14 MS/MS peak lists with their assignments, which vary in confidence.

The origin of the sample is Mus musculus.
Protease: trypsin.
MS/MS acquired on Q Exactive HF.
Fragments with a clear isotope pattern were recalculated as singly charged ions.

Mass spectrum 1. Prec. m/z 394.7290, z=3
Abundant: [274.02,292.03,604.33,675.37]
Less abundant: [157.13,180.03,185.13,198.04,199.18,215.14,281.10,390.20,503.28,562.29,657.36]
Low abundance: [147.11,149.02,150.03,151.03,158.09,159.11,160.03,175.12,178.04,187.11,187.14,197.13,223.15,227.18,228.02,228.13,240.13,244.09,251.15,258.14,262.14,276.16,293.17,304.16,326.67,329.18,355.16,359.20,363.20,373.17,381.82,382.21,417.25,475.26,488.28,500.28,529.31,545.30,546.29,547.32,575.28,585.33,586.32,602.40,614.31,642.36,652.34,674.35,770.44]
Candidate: no reliable match

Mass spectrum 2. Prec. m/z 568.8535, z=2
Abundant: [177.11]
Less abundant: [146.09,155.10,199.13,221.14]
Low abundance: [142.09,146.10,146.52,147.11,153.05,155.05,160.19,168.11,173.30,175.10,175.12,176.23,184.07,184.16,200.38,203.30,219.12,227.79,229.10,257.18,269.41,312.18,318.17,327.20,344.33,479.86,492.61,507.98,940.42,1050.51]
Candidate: unidentified

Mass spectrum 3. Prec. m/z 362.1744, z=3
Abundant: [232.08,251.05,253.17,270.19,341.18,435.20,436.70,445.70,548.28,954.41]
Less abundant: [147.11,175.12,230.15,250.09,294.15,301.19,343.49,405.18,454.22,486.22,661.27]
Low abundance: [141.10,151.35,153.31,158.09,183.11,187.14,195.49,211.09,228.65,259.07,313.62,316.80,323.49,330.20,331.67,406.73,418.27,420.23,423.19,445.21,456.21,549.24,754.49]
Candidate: IRYDNEM[+15.9949]K
ID confidence: firm, 99%
Mass error: -0.5 ppm
Bonds covered: 6 of 7
Protein's organism: Mus musculus
Order taken from the database: Y3-D4
Annotation:
| m/z | ion |
|---|---|
| 548.28 | b4 |
| 253.17 | b2-NH3 |
| 435.20 | RYD internal |
| 954.41 | y7-NH3 |
| 270.19 | b2 |
| 454.22 | y7-CH4SO++ |
| 486.22 | y7++ |
| 147.11 | y1 |
| 405.18 | y3-H2O |
| 294.15 | y2 |
| 230.15 | y2-CH4SO |
| 549.24 | RYDN internal |
| 423.19 | y3 |
| 331.67 | b5++ |

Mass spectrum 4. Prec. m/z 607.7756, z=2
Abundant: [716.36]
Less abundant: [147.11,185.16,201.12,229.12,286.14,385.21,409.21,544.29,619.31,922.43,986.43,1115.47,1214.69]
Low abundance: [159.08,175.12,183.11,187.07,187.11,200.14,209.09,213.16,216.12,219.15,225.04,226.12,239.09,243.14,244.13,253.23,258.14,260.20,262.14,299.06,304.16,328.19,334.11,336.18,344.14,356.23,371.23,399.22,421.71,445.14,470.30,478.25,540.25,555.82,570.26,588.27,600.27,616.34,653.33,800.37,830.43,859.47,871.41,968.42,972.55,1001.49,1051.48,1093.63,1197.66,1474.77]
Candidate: VEDAM[+15.9949]LMFDK
ID confidence: firm, 99%
Mass error: +0.6 ppm
Bonds covered: 9 of 9
Order taken from the database: none
Annotation:
| m/z | ion |
|---|---|
| 201.12 | a2 |
| 986.43 | y8 |
| 922.43 | y8-CH4SO |
| 229.12 | b2 |
| 409.21 | y3 |
| 147.11 | y1 |
| 1115.47 | y9 |
| 653.33 | y5 |
| 344.14 | b3 |
| 540.25 | y4 |
| 871.41 | y7 |
| 334.11 | DAM[+15.9949] internal |
| 262.14 | y2 |
| 800.37 | y6 |
| 1051.48 | y9-CH4SO |
| 968.42 | y8-H2O |
| 244.13 | y2-H2O |

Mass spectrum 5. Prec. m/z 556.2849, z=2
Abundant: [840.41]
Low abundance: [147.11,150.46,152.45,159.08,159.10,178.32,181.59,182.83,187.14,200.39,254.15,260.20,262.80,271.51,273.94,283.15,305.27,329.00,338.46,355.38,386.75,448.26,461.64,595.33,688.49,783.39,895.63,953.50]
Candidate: GTLGGMFGMLK
ID confidence: firm, 99%
Mass error: -1.2 ppm
Bonds covered: 7 of 10
Protein's organism: Mus musculus
Order taken from the database: G1-T2, G5-M6, G8-M9
Annotation:
| m/z | ion |
|---|---|
| 840.41 | y8 |
| 783.39 | y7 |
| 448.26 | y4 |
| 159.08 | b2 |
| 595.33 | y5 |
| 254.15 | b3-H2O |
| 147.11 | y1 |
| 260.20 | y2 |
| 953.50 | y9 |

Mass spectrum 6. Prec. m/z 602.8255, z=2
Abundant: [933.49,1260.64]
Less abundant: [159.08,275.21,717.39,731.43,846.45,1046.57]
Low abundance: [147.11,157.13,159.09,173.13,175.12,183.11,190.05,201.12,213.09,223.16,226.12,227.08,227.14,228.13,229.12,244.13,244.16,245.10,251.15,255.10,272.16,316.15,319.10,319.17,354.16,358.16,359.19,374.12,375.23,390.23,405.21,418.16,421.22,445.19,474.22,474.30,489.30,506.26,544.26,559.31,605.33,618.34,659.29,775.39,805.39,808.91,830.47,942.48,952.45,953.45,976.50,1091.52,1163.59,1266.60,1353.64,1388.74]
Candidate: SALEKALEDTK
ID confidence: good, 95%
Mass error: +1.5 ppm
Bonds covered: 4 of 10
Protein's organism: Mus musculus
Order taken from the database: E4-T10
Annotation:
| m/z | ion |
|---|---|
| 933.49 | y8 |
| 1046.57 | y9 |
| 159.08 | b2 |
| 272.16 | b3 |
| 147.11 | y1 |
| 358.16 | LED internal |
| 559.31 | y10++ |
| 474.22 | y4-H2O |
| 244.16 | a3 |

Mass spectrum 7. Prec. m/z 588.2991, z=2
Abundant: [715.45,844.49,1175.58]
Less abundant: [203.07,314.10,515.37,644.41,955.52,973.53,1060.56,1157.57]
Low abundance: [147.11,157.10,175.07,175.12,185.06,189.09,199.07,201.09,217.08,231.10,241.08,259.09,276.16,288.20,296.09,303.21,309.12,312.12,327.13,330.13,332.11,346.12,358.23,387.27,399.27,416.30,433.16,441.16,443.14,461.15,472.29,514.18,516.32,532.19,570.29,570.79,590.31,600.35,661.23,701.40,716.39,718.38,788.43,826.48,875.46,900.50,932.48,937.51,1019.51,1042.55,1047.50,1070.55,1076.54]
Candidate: DSEEAEVIRK
ID confidence: firm, 99%
Mass error: +0.6 ppm
Bonds covered: 9 of 9
Protein's organism: Mus musculus
Order taken from the database: none
Annotation:
| m/z | ion |
|---|---|
| 715.45 | y6 |
| 844.49 | y7 |
| 644.41 | y5 |
| 973.53 | y8 |
| 314.10 | b3-H2O |
| 1060.56 | y9 |
| 515.37 | y4 |
| 955.52 | y8-H2O |
| 203.07 | b2 |
| 416.30 | y3 |
| 175.07 | a2 |
| 332.11 | b3 |
| 826.48 | y7-H2O |
| 185.06 | b2-H2O |
| 259.09 | EE internal |
| 303.21 | y2 |
| 461.15 | b4 |
| 199.07 | SE-H2O internal |
| 147.11 | y1 |
| 217.08 | SE internal |
| 532.19 | b5 |
| 241.08 | EE-H2O internal |
| 201.09 | EA internal |
| 443.14 | b4-H2O |
| 330.13 | EEA internal |
| 661.23 | b6 |
| 346.12 | SEE internal |
| 312.12 | EEA-H2O internal |
| 358.23 | y6++ |
| 433.16 | a4 |
| 399.27 | y3-NH3 |
| 514.18 | b5-H2O |
| 231.10 | EE-CO internal |
| 1042.55 | y9-H2O |
| 189.09 | SE-CO internal |

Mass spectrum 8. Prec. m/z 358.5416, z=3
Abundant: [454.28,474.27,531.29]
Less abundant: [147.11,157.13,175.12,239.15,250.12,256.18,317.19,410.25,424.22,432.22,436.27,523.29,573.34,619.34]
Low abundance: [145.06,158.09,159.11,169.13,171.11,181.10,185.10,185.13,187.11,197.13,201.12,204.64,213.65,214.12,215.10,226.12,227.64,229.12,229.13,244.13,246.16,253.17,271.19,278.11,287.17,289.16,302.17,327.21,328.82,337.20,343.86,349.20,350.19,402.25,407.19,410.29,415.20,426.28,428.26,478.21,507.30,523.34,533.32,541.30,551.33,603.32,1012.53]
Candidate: VRPTPVNYK
ID confidence: firm, 99%
Mass error: +0.0 ppm
Bonds covered: 5 of 8
Order taken from the database: V1-R2, P3-T4, N7-Y8
Annotation:
| m/z | ion |
|---|---|
| 454.28 | b4 |
| 424.22 | y3 |
| 239.15 | b2-NH3 |
| 436.27 | b4-H2O |
| 523.29 | y4 |
| 256.18 | b2 |
| 147.11 | y1 |
| 317.19 | b6-NH3++ |
| 551.33 | b5 |
| 407.19 | y3-NH3 |
| 426.28 | a4 |
| 523.34 | a5 |
| 533.32 | b5-H2O |
| 227.64 | b4++ |

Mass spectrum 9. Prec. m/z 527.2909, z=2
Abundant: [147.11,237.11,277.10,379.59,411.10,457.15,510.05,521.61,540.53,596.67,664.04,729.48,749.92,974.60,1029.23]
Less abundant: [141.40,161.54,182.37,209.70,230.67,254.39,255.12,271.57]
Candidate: not identified

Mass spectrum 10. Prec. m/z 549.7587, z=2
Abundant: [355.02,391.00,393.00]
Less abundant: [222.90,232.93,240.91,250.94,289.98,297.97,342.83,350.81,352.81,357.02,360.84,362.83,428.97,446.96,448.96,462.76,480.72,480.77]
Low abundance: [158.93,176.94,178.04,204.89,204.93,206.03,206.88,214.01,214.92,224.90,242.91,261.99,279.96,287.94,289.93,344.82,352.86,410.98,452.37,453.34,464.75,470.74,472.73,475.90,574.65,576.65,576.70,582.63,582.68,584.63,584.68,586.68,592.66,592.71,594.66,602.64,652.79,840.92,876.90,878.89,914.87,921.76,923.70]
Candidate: none found

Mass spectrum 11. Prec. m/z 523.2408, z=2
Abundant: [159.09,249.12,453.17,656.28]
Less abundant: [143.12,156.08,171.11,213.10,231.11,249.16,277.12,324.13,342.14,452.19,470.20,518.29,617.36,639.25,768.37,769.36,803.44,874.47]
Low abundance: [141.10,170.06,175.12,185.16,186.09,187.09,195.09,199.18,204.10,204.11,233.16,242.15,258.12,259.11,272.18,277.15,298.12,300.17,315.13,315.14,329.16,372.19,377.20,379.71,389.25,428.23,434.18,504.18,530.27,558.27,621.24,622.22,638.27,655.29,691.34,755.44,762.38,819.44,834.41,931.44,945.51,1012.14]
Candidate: unknown

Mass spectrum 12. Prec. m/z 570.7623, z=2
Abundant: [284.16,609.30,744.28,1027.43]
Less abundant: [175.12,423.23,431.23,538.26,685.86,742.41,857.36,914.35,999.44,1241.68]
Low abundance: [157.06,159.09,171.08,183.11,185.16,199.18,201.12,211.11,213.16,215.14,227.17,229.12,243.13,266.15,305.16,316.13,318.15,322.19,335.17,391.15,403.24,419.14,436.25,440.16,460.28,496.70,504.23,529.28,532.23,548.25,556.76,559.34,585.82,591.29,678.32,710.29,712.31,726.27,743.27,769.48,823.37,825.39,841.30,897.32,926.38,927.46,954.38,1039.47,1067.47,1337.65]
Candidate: unassigned

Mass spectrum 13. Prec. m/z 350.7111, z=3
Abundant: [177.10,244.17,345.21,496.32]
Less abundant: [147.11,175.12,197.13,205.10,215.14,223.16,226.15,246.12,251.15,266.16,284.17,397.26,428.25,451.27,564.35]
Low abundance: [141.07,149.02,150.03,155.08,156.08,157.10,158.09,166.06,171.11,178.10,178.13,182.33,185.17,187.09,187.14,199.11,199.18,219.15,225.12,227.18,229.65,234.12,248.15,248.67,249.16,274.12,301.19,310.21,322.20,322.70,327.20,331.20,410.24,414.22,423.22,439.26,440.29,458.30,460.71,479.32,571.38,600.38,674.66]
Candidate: unknown

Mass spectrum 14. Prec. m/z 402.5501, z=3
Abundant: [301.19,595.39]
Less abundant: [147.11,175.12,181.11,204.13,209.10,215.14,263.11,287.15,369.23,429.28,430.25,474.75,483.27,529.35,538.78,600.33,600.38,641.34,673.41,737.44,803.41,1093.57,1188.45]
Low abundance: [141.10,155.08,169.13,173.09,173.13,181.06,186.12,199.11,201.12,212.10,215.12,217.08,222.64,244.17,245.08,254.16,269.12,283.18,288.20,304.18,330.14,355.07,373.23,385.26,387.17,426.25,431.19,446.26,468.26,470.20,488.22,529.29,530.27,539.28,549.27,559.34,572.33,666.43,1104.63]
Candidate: no reliable match